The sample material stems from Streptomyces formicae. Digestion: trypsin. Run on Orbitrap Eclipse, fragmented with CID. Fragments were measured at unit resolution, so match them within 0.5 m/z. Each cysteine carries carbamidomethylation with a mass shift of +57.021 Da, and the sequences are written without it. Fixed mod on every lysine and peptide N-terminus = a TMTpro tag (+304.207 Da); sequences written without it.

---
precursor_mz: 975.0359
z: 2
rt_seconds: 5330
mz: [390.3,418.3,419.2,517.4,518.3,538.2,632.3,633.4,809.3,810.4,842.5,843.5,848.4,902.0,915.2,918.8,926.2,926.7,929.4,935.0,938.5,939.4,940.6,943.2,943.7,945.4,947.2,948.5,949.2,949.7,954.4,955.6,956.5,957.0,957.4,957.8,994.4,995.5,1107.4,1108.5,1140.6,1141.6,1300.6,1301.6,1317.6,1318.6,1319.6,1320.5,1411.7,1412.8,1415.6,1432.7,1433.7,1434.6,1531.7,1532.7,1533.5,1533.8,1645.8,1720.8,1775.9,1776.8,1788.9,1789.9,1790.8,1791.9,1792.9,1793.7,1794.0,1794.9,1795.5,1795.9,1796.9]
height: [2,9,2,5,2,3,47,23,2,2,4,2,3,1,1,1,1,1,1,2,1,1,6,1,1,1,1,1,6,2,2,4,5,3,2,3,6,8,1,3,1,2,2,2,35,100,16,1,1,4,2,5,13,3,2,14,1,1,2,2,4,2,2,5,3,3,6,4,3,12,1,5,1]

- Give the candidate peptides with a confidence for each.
  LVDPLLGQAAEYAER - firm, 99%

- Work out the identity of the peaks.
  a1+: 390.3
b1+: 418.3
b1+ iso1: 419.2
b2+: 517.4
b2+ iso1: 518.3
y4+: 538.2
b3+: 632.3
b3+ iso1: 633.4
b5+: 842.5
b5+ iso1: 843.5
b6+: 955.6
y9+: 994.4
b8+: 1140.6
y12-NH3+: 1300.6
y12-NH3+ iso1: 1301.6
y12+: 1317.6
y13+: 1432.7
y14+: 1531.7
b13+: 1645.8

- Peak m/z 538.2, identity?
  m/z 538.2 is due to y4+, that is, the last 4 residues (YAER), charge 1+.